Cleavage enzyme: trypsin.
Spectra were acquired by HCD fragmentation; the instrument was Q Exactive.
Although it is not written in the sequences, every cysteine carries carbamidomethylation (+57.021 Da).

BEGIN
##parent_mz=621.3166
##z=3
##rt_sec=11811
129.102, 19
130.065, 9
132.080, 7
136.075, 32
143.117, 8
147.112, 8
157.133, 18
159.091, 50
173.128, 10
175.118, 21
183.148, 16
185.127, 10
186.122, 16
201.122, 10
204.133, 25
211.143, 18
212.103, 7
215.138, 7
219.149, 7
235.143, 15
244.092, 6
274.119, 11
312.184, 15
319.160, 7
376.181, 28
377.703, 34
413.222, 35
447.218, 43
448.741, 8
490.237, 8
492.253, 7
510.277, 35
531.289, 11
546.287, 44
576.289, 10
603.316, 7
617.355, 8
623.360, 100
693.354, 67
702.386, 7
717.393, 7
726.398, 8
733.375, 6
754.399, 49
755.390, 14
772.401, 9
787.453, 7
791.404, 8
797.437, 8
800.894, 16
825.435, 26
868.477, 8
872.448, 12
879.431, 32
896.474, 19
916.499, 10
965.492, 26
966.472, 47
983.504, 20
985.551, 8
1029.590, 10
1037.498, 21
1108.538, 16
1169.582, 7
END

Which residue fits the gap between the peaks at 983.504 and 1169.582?
Observed 186.078, residue mass 186.079, matched to tryptophan (W).

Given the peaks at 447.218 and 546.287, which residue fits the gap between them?
A residue mass of 99.068, that of valine (V), matches the observed gap of 99.069.

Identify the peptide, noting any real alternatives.
RNPAALMAASWFVAGDGK
ID confidence: confident

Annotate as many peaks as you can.
129.102: y1-H2O+
147.112: y1+
157.133: int(AL-CO)
159.091: imm. W
185.127: int(AL)
186.122: y2-H2O+
204.133: y2+
212.103: int(NP)
244.092: int(AGD)
274.119: int(SW)
312.184: b6++
319.160: y3+
376.181: y4+
377.703: b7++
413.222: b8++
447.218: y5+
448.741: b9++
492.253: b10++
510.277: b5+
546.287: y6+
576.289: b11-H2O++
623.360: b6+
693.354: y7+
754.399: b7+
797.437: a8+
825.435: b8+
868.477: a9+
879.431: y8+
896.474: b9+
965.492: b10-H2O+
966.472: y9+
983.504: b10+
1037.498: y10+
1108.538: y11+
1169.582: b11+

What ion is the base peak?
m/z 623.360 is identified as b6+, representing the first 6 residues (RNPAAL), charge 1+.

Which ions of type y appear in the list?
y1, y2, y3, y4, y5, y6, y7, y8, y9, y10 and y11.